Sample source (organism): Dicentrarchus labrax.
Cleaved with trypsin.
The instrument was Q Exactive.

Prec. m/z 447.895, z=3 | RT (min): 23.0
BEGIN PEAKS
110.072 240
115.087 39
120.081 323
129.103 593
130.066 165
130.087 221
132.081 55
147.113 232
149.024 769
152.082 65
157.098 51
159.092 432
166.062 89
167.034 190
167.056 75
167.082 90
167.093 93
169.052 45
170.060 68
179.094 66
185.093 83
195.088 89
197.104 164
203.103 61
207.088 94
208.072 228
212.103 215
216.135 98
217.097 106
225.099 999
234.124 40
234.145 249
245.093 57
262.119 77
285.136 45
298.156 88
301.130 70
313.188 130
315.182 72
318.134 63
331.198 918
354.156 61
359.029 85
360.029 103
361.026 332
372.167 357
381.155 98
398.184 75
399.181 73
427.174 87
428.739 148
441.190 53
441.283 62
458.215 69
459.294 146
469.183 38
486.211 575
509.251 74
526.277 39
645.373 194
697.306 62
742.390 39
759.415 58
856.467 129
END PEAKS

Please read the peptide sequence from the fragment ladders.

From precursor m/z 447.895 and charge 3+, the neutral mass comes to 1340.663 Da.

Take water plus a proton (19.018) as the start and read the y series from the C-terminus:
y1 147.113: +128.095 = K
y2 234.145: +87.032 = S
y3 331.198: +97.053 = P
y4 459.294: +128.096 = K
y5 645.373: +186.079 = W
y6 759.415: +114.042 = N
y7 856.467: +97.052 = P
What remains between the final y ion and the whole peptide (MH+)? 485.20 = a gap (residues unknown)

From a start of one proton (1.007), the b ions read from the N-terminal end:
b2 225.099: +224.092 = a gap that fits H + S (order open)
b3 372.167: +147.068 = F
b4 486.211: +114.044 = N
b6 697.306: +211.095 = a gap that fits N + P (order open)

From these steps alone: {224.092}FNPNWKPSK.

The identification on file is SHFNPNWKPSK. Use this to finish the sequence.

SH accounts for the 224.092 gap (calc. 224.091).
Whole peptide: calculated 1340.663 Da, measured 1340.663.

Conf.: 0.99
Matched peaks: imm(H) 110.072, imm(F) 120.081, y_1-H2O 129.103, y_1-NH3 130.087, y_1 147.113, y_3-H2O++ 157.098, imm(W) 159.092, int(PS-H2O) 167.082, int(PS) 185.093, a_2 197.104, b_2-H2O 207.088, int(NP) 212.103, y_2-H2O 216.135, b_2 225.099, int(FN-CO) 234.124, y_2 234.145, int(FN) 262.119, int(HF) 285.136, int(NW) 301.130, y_3-H2O 313.188, int(WK) 315.182, y_3 331.198, b_3-H2O 354.156, b_3 372.167, int(PNW) 398.184, int(HFN) 399.181, y_7++ 428.739, y_4-H2O 441.283, a_4 458.215, y_4 459.294, b_4-NH3 469.183, b_4 486.211, int(PNWK) 526.277, y_5 645.373, b_6 697.306, y_6-NH3 742.390, y_6 759.415, y_7 856.467